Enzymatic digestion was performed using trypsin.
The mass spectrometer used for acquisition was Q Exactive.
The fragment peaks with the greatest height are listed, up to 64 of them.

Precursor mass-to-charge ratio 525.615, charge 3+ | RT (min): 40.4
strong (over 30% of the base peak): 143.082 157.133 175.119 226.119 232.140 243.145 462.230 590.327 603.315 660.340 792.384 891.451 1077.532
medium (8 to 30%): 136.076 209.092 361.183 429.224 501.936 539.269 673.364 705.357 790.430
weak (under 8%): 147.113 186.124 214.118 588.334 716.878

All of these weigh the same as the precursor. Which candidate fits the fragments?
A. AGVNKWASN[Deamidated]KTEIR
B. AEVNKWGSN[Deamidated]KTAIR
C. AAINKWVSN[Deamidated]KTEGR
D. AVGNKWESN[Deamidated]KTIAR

Final answer: C, AAINKWVSN[Deamidated]KTEGR.

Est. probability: 99%
Peaks accounted for:
792.384,y(7)
891.451,y(8)
1077.532,y(9)
462.230,y(4)
660.340,y(11)++
143.082,b(2)
232.140,y(2)
590.327,y(5)
603.315,y(10)++
243.145,internal NK
175.119,y(1)
361.183,y(3)
539.269,y(9)++
429.224,internal NKW
501.936,y(13)+++
705.357,y(6)
716.878,y(12)++